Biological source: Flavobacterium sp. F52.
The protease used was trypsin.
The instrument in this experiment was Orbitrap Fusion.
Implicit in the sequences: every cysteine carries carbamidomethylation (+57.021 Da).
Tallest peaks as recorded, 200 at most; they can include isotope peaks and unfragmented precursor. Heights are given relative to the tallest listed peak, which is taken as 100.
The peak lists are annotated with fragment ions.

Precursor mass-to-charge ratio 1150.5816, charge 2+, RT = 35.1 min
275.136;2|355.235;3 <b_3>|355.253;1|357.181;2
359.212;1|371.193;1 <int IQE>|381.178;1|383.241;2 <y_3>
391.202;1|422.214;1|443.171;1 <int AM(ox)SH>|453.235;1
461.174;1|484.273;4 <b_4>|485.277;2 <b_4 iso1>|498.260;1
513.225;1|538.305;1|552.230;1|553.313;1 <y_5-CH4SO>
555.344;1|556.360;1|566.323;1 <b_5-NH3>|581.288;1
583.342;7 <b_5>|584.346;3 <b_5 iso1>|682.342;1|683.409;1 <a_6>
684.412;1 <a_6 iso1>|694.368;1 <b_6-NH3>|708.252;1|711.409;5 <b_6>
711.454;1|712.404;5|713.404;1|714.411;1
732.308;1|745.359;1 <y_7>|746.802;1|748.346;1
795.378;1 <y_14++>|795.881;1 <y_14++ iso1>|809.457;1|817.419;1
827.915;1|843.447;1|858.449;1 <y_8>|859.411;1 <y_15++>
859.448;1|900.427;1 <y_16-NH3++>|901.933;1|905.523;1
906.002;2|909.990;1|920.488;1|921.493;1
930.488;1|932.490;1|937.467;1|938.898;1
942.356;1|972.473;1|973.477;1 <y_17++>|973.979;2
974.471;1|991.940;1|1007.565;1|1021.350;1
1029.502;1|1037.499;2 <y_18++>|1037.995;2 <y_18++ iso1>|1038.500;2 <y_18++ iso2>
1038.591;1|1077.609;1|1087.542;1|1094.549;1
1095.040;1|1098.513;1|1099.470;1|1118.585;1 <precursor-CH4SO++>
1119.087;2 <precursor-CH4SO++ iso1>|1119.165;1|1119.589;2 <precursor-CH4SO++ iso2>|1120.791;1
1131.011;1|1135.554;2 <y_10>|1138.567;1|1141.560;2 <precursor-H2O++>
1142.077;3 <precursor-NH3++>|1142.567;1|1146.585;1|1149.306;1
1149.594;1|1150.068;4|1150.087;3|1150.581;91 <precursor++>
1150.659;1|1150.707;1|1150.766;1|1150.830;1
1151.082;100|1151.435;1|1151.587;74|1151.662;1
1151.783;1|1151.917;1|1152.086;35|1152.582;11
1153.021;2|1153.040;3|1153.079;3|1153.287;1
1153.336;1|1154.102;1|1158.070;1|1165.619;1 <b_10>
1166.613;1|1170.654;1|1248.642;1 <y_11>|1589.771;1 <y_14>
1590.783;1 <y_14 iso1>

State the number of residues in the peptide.
It has 20 residues.

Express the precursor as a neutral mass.
2299.149 Da, calculated as (m/z − 1.00728) × 2.

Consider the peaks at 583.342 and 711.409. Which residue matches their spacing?
The gap equals 128.067 and corresponds to glutamine (Q), which has a residue mass of 128.059.

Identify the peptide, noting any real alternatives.
IIQEVQPDEIYNLGAM(ox)SHVK (very strong, 99%)

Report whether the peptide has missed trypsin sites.
The peptide contains none.

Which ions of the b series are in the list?
b3, b4, b5, b6 and b10.

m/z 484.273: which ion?
m/z 484.273: b_4, the first 4 residues (IIQE), charge 1+.